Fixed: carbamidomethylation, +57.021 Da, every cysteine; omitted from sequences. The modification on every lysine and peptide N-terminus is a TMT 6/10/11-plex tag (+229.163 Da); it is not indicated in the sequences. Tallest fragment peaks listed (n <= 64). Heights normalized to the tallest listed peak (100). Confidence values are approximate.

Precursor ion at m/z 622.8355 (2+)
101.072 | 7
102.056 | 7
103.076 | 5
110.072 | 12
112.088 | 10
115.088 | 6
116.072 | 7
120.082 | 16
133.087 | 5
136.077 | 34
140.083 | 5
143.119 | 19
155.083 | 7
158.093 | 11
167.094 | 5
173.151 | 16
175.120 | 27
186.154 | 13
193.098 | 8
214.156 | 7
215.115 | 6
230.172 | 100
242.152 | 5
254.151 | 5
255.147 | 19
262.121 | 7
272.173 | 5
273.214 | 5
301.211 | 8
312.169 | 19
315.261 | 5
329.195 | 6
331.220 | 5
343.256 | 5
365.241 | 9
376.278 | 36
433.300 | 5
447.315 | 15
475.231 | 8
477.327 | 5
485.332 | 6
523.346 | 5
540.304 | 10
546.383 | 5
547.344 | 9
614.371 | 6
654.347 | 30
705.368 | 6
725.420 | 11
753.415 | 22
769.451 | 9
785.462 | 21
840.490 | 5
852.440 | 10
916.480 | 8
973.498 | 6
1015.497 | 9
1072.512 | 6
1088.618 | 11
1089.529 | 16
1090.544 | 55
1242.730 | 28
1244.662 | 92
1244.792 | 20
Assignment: YFNVYGPR
Probability: 99%
Mods: only the fixed ones; Elemental formula: C57[13C]4H86N13[15N]O14; Calculated mass: 1243.6552 Da; Intensity explained: 50%; Bond coverage: 7 of 7; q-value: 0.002; Protein match: ADP-L-glycero-D-manno-heptose-6-epimerase (hldD, Q0KDH0); Location: 166-173; Protein's organism: Cupriavidus necator
Fragment matches: 112.088 -> imm R-NH3, 120.082 -> imm F, 136.077 -> imm Y, 158.093 -> y1-NH3, 175.120 -> y1, 230.172 -> whole tag, 255.147 -> y2-NH3, 272.173 -> y2, 312.169 -> y3-NH3, 329.195 -> y3, 365.241 -> a1, 475.231 -> y4-NH3, 540.304 -> b2, 654.347 -> b3, 705.368 -> y6, 725.420 -> a4, 753.415 -> b4, 852.440 -> y7, 916.480 -> b5, 973.498 -> b6, 1244.662 -> precursor

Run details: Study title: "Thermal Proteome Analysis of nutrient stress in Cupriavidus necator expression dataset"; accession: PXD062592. Sample: Cupriavidus necator H16. Recorded for this sample: strain: H16; material: cells. Proteins were cut into peptides with trypsin. The instrument was Q Exactive. Where isotope peaks gave a fragment's charge, it was converted to its singly charged m/z.